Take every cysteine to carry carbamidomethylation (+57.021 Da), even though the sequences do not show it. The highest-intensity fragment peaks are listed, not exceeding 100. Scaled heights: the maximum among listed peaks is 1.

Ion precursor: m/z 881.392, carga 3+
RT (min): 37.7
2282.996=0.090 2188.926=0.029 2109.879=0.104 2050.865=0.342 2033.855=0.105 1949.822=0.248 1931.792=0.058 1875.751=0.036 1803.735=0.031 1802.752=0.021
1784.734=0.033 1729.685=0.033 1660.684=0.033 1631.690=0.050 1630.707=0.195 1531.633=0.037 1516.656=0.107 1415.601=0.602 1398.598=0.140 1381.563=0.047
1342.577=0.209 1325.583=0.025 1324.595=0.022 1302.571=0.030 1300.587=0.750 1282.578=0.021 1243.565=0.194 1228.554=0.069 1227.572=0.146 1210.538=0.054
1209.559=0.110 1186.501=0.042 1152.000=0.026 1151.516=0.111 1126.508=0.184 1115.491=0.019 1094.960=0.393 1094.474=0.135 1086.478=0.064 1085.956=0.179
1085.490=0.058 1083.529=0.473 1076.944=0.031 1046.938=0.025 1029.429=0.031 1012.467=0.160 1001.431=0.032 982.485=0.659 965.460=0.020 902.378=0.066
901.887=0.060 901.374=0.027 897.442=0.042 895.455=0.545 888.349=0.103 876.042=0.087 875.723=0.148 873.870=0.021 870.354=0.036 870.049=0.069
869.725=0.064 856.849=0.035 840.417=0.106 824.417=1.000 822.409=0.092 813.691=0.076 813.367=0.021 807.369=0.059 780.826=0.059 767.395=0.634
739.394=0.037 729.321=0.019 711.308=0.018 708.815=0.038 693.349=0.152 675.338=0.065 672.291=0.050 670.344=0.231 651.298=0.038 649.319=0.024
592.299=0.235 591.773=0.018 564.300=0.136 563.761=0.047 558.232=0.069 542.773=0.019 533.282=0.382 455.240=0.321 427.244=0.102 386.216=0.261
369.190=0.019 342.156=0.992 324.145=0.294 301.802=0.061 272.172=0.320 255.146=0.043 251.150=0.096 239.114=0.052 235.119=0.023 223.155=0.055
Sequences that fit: {"GFHIHTFGDNTN[Deamidated]GCTSAGPHFNPR": 0.99}
Mods: deamidation on N12
Explained intensity: 82%
Neutral mass: 2641.154 Da
Order not fixed by the main ion series: G1-F2, P23-R24
Peak annotations: 824.417: y7, 342.156: b3, 1300.587: y12, 982.485: y9, 767.395: y6, 1415.601: y13, 895.455: y8, 1083.529: y10, 533.282: y4, 2050.865: y19, 455.240: b4, 272.172: y2, 324.145: b3-H2O, 386.216: y3, 1949.822: y18, 592.299: b5, 670.344: y5, 1342.577: b12, 1630.707: y15, 1243.565: y11, 1126.508: b10, 1085.956: y20-NH3 2+, 1012.467: b9, 693.349: b6, 875.723: prec-NH3 3+, 1398.598: y13-NH3, 1094.474: y20 2+, 1209.559: b11-H2O, 1516.656: y14, 840.417: b7, 2033.855: y19-NH3, 2109.879: b20, 427.244: a4, 251.150: int(HI), 822.409: b7-H2O, 2282.996: y21-H2O, 675.338: b6-H2O, 901.887: y17 2+, 1931.792: y18-H2O, 223.155: int(HI-CO), 1210.538: b11-NH3, 239.114: int(HT), 563.761: b10 2+, 255.146: y2-NH3, 897.442: b8, 1729.685: b16-H2O, 1784.734: y17-H2O, 1660.684: b15, 901.374: b17-NH3 2+, 1046.938: b20-NH3 2+, 235.119: int(PH), 1802.752: y17, 1282.578: y12-H2O, 813.367: y22 3+, 965.460: y9-NH3, 369.190: y3-NH3

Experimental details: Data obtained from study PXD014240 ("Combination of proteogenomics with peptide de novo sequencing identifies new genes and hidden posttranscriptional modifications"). The sample comes from Sordaria macrospora. Conditions of this sample: strain: R19027 (wild type); genotype: wild type; genome: PRJNA391581; material: mycelium; time: 7 days; medium: BMM liquid medium; method: trypsin digestion, pH 8. Protein digestion was performed with trypsin.